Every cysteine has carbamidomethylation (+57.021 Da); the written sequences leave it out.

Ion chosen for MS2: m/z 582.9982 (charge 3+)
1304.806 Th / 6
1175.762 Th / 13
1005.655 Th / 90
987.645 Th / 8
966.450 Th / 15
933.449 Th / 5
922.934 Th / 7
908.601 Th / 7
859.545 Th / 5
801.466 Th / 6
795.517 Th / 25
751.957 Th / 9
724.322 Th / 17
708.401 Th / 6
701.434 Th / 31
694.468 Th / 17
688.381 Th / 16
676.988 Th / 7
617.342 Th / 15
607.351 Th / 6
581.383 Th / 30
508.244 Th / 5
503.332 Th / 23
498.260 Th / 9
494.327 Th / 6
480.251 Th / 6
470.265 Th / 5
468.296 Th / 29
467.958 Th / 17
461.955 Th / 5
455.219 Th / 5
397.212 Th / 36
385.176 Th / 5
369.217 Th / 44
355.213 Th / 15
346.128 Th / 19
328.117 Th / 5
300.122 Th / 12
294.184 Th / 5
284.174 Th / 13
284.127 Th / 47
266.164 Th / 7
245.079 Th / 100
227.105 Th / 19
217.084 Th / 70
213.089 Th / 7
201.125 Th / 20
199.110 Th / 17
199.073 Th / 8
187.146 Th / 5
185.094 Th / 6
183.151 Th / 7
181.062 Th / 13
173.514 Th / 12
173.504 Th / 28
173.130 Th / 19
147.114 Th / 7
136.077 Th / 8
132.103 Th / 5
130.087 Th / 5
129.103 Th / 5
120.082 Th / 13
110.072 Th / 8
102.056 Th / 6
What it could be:
#1 DETPEGLPLTILLAHK | confident
Mods: none
Chemical formula: C79H131N19O25
Calculated mass: 1745.9564 Da
Mass error: +9.4 ppm
Backbone bonds with an ion: 13 of 15
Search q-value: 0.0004
Precursor neutral mass: 1745.973 Da
Termini: one end was not made by the enzyme
Stretches of unproven order: D1-E2, G6-L7
Peak annotations: {"y_1 +K": 147.114, "y_2 +H": 284.174, "y_3 +A": 355.213, "y_4 +L": 468.296, "y_5 +L": 581.383, "y_6 +I": 694.468, "y_7 +T": 795.517, "y_8 +L": 908.601, "y_9 +P": 1005.655, "y_9++": 503.332, "y_11 +GL": 1175.762, "y_12 +E": 1304.806, "y_13++ +P": 701.434, "y_13+++": 467.958, "y_14++ +T": 751.957, "b_2 +DE": 245.079, "b_3 +T": 346.128, "y_1-H2O": 129.103, "y_1-NH3": 130.087, "y_2-H2O": 266.164, "y_9-H2O": 987.645, "y_9-H2O++": 494.327, "b_3-H2O": 328.117, "b_7-H2O": 724.322, "a_2": 217.084, "TP internal": 199.110, "PE internal": 227.105, "PEG internal": 284.127, "TPEG internal": 385.176, "PEGL internal": 397.212, "PEGLPL internal": 607.351, "imm(E)": 102.056, "imm(H)": 110.072}

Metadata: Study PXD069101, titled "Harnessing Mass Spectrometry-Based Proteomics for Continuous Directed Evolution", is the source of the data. Sample organism: Saccharomyces cerevisiae. The digest was prepared with trypsin. For these spectra the fragmentation method was HCD.